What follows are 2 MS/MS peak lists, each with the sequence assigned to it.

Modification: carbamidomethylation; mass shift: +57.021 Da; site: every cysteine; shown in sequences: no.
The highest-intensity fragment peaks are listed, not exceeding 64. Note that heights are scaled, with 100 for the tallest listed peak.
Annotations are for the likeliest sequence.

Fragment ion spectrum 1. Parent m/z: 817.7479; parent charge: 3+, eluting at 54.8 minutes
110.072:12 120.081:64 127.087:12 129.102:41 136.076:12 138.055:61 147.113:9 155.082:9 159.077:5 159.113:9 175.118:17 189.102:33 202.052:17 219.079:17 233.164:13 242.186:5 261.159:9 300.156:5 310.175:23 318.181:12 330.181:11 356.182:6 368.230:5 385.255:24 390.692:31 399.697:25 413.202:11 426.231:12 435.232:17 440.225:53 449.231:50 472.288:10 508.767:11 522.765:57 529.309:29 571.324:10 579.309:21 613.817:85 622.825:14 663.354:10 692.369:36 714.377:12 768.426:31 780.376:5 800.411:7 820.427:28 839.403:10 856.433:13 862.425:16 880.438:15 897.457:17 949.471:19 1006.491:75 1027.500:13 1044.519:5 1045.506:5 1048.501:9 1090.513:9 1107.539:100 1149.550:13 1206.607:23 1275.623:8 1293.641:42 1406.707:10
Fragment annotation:
- y1 +R, 175.118
- y3 +PI, 385.255
- y4 +S, 472.288
- y5 +G, 529.309
- y6 +Y, 692.369
- y7 +Q, 820.427
- y8 +E, 949.471
- y9 +G, 1006.491
- y10 +T, 1107.539
- y11 +V, 1206.607
- y12 +S, 1293.641
- b9, 1045.506
- b16^2+, 880.438
- y3-NH3, 368.230
- y10-NH3, 1090.513
- y12-H2O, 1275.623
- b9-H2O, 1027.500
- internal GT, 159.077
- internal FL-CO, 233.164
- internal FL, 261.159
- imm. H, 110.072
- imm. F, 120.081
- imm. Y, 136.076
ID: [+42.0106]-FQHVGTSVFLSVTGEQYGSPIR - high, 99%

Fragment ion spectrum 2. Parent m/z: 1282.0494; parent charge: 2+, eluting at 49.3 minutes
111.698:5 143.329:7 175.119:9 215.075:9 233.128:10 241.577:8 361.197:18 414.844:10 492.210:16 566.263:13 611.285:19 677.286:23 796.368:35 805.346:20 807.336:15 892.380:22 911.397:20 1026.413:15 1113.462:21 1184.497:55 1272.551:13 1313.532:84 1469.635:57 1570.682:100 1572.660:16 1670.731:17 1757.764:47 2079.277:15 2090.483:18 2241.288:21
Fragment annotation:
- y1 +R, 175.119
- y2 +W, 361.197
- y4 +SY, 611.285
- y6 +AN, 796.368
- y7 +D, 911.397
- y8 +D, 1026.413
- y9 +S, 1113.462
- y10 +A, 1184.497
- y11 +E, 1313.532
- y13 +GV, 1469.635
- y14 +T, 1570.682
- b8, 807.336
ID: [+42.0106]-YGSGSGQQSVTGVEASDDANSYWR - high, 99%

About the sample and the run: The sample analysed here came from Homo sapiens. Digestion was done with trypsin. Precursors were fragmented using HCD.